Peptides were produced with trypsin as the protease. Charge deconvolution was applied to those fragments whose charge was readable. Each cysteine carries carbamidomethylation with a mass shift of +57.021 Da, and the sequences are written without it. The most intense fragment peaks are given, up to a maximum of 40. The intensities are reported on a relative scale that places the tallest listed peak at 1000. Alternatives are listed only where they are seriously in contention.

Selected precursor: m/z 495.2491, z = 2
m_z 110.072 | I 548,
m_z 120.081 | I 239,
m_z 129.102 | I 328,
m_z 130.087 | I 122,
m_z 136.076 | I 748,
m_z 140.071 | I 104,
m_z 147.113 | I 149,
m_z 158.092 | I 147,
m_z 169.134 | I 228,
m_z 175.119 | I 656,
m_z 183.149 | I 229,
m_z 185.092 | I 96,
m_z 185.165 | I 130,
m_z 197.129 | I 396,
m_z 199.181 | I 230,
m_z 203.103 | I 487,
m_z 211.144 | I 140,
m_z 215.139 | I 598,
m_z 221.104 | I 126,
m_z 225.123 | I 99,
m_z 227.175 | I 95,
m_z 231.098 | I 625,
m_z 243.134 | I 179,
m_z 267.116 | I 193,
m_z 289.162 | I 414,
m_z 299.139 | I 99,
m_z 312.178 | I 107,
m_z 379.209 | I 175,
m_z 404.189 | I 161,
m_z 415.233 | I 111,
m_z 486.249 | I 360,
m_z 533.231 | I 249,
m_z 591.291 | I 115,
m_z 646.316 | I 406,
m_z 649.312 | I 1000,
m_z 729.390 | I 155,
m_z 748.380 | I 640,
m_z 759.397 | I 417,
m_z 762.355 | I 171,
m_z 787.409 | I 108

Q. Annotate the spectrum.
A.
175.119: y1 +R
289.162: y3 +GG
404.189: y4 +N(deam)
533.231: y5 +E
267.116: y5^2
646.316: y6 +L
759.397: y7 +I
231.098: b2 +TE
158.092: y1-NH3
203.103: a2

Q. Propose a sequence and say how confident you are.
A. TEILEN(deam)GGR
Probability correct: 0.99

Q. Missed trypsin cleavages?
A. Missed cleavages: none.

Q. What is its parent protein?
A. FACT complex subunit (LOC118267073, A0A9R0E4E5, Spodoptera frugiperda), residues 451 to 459; it is shared, with other genes numbering 1.

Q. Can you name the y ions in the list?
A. y1, y3, y4, y5, y6 and y7.

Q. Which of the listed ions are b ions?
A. b2.